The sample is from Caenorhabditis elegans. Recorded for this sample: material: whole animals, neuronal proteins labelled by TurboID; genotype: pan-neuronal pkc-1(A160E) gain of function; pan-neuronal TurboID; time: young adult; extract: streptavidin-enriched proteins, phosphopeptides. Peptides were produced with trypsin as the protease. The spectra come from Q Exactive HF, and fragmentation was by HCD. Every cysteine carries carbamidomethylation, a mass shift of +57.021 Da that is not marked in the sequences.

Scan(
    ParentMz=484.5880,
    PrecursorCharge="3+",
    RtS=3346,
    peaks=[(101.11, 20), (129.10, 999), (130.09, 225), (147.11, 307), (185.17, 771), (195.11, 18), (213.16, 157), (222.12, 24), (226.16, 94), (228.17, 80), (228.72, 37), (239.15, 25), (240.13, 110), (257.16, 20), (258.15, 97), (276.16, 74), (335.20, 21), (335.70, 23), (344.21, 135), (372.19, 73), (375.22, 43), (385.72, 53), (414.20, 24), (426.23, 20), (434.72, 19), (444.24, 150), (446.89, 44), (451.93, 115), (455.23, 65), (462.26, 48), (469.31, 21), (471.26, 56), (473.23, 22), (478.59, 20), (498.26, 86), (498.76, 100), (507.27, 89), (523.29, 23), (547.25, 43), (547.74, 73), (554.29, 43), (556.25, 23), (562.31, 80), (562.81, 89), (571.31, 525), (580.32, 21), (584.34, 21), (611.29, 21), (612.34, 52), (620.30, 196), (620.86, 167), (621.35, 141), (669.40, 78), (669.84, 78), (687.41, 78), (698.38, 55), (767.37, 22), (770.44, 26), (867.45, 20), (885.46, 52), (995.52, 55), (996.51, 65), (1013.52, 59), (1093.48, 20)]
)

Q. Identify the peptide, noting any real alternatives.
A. IVKQDT[+79.9663]PKSVEK
Confidence in the match: very strong

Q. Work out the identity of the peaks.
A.
  147.11 y1
  276.16 y2
  375.22 y3
  462.26 y4
  687.41 y6
  344.21 y6^2+
  434.72 y7^2+
  556.25 y9^2+
  620.30 y10^2+
  669.84 y11^2+
  446.89 y11^3+
  213.16 b2
  469.31 b4
  584.34 b5
  129.10 y1-18
  130.09 y1-17
  258.15 y2-18
  444.24 y4-18
  669.40 y6-18
  335.20 y6-18^2+
  770.44 y7-98
  385.72 y7-98^2+
  1013.52 y9-98
  507.27 y9-98^2+
  547.25 y9-18^2+
  547.74 y9-17^2+
  571.31 y10-98^2+
  611.29 y10-18^2+
  226.16 b4-18^2+
  185.17 a2
  451.93 parent-98^3+
  478.59 parent-18^3+
  228.17 internal VK
  257.16 internal KQ
  372.19 internal KQD
  471.26 internal VKQD
  101.11 imm K